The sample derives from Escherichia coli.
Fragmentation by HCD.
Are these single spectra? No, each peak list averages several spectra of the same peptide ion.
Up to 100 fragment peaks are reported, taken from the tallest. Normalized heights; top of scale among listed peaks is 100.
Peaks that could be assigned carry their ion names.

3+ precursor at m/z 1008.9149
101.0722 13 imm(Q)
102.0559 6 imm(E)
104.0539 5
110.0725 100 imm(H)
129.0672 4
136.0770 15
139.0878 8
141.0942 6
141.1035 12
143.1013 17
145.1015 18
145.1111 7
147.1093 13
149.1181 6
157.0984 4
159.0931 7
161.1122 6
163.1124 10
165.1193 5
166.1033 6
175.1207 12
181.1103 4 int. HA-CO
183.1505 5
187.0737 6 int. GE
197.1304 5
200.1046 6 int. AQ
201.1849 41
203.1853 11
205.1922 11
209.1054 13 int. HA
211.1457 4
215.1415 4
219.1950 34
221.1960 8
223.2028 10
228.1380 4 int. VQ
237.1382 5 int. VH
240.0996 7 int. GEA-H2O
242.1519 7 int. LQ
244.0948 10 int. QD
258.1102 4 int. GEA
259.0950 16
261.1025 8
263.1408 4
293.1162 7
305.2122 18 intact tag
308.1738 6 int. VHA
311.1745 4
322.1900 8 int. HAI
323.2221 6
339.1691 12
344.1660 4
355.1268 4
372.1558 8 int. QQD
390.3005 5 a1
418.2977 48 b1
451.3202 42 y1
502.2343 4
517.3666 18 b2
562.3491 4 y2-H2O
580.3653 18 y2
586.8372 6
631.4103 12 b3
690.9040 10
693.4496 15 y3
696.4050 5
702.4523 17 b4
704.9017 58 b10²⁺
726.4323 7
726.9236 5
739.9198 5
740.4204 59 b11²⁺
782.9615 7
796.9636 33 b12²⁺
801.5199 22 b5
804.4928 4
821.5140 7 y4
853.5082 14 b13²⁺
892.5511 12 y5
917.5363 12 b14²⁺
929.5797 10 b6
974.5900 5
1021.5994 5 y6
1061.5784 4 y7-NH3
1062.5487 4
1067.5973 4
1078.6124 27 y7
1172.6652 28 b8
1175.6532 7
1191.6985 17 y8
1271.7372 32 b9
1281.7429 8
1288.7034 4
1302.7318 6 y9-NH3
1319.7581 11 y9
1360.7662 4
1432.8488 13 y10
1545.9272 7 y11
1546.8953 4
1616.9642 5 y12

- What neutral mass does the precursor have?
  The value is 3023.723 Da, the product of (m/z − 1.00728) and 3.

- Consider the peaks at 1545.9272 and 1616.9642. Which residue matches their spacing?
  Gap: 71.0370 | Match: alanine (A) | Residue mass: 71.0371

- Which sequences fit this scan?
  (itraq8)-LVNAVQQDVHAILQLGEAQIEK(itraq8)
P(correct): 0.99